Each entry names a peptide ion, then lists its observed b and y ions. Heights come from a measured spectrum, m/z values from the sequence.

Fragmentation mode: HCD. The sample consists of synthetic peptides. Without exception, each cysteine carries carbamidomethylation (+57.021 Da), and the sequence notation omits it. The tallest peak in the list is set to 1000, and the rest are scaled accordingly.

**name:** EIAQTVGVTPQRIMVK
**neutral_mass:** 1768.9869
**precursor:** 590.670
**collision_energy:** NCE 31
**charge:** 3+
ProductMz  norm. int.  ion
147.1128  260  y1
243.1339  260  b2
246.1812  130  y2
377.2217  30  y3
436.2628  190  y7(2+)
442.2296  30  b4
486.7866  250  y8(2+)
536.3208  80  y9(2+)
564.8315  1000  y10(2+)
614.3657  640  y11(2+)
664.8896  880  y12(2+)
728.9189  320  y13(2+)
764.4374  920  y14(2+)
871.5182  560  y7
972.5659  280  y8
1128.6558  340  y10
1227.7242  80  y11
1328.7719  30  y12
//

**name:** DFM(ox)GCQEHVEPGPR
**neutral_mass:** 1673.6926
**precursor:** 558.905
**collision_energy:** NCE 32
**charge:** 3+
ProductMz  norm. int.  ion
175.1190  80  y1
213.6266  20  y4(2+)
263.1026  170  b2
272.1717  30  y2
329.1932  50  y3
396.2116  120  y7(2+)
410.1380  60  b3
426.2459  1000  y4
524.7621  20  y9(2+)
555.2885  410  y5
604.7775  160  y10(2+)
633.2882  760  y11(2+)
654.3569  330  y6
706.8059  370  y12(2+)
791.4158  330  y7
920.4584  150  y8
1048.5171  60  y9
//

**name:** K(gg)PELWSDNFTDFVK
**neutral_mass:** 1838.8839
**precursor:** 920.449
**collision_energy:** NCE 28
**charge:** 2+
ProductMz  norm. int.  ion
147.1128  280  y1
246.1812  280  y2
340.1979  700  b2
393.2496  330  y3
469.2405  590  b3
508.2766  210  y4
582.3246  790  b4
609.3243  140  y5
616.2908  70  b9(2+)
724.3281  220  b11(2+)
756.3926  90  y6
768.4039  490  b5
797.8622  70  b12(2+)
799.3803  350  y13(2+)
855.4359  130  b6
870.4356  190  y7
970.4629  140  b7
985.4625  250  y8
1072.4945  710  y9
1231.5742  100  b9
1258.5739  1000  y10
1371.6580  350  y11
1447.6488  160  b11
1500.7006  350  y12
1594.7173  100  b12
1597.7533  340  y13
//

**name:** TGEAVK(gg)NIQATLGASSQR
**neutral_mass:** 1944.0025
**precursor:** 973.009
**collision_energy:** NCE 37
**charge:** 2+
ProductMz  norm. int.  ion
159.0764  200  b2
175.1190  140  y1
288.1190  390  b3
303.1775  40  y2
359.1561  570  b4
390.2096  120  y3
458.2245  100  b5
477.2416  180  y4
548.2787  90  y5
605.3002  460  y6
700.3624  100  b6
718.3842  290  y7
744.3999  20  y13(2+)
814.4053  30  b7
819.4319  420  y8
890.4690  680  y9
1018.5276  1000  y10
1131.6117  570  y11
1227.6328  60  b11
1245.6545  910  y12
1487.7925  390  y13
1586.8608  80  y14
//

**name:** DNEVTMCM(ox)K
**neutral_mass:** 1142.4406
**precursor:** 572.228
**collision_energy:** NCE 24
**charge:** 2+
ProductMz  norm. int.  ion
147.1128  20  y1
230.0771  300  b2
294.1482  40  y2
343.6371  20  y5(2+)
359.1198  490  b3
454.1789  150  y3
457.6927  20  y7(2+)
458.1881  130  b4
514.7141  10  y8(2+)
559.2358  40  b5
585.2194  200  y4
686.2670  1000  y5
785.3354  420  y6
914.3781  210  y7
//

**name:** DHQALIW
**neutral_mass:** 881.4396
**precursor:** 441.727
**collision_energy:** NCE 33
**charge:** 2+
ProductMz  norm. int.  ion
205.0972  766  y1
253.0931  362  b2
318.1812  106  y2
381.1517  383  b3
452.1888  1000  b4
565.2729  809  b5
678.3569  149  b6
//